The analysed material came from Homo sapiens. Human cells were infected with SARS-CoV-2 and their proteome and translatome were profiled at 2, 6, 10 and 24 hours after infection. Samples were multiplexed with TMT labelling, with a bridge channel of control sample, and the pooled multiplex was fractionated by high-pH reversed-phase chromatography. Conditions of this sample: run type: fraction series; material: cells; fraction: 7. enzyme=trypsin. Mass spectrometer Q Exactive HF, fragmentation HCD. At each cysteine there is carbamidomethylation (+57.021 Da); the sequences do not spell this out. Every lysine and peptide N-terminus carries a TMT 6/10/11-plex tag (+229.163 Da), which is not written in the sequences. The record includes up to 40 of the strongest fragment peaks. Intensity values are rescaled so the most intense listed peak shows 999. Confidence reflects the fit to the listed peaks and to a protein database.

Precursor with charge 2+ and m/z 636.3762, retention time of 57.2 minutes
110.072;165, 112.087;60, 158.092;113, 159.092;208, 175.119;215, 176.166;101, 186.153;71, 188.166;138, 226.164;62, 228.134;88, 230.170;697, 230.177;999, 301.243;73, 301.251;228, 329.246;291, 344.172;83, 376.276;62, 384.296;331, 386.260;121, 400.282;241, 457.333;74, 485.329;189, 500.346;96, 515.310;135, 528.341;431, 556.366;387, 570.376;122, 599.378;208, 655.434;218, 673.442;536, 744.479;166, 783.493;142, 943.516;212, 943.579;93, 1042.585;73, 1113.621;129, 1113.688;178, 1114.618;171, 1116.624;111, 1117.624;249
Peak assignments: {"y1": 175.119, "y8": 943.516, "b2": 386.260, "b3": 485.329, "b4": 556.366, "b5": 655.434, "b6": 783.493, "y1-NH3": 158.092, "y2-NH3": 344.172, "a1": 301.243, "a3": 457.333, "int. GVA": 228.134, "imm R-NH3": 112.087, "imm W": 159.092, "cleaved tag": 230.170}
Rank 1: VGVAVQQWR
Estimated probability: 99%
Error: +2.3 ppm
Explained intensity: 35%
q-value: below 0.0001
Protein match: E3 ubiquitin-protein ligase listerin (LTN1, O94822)
Protein's organism: Homo sapiens
Measured neutral mass: 1270.738 Da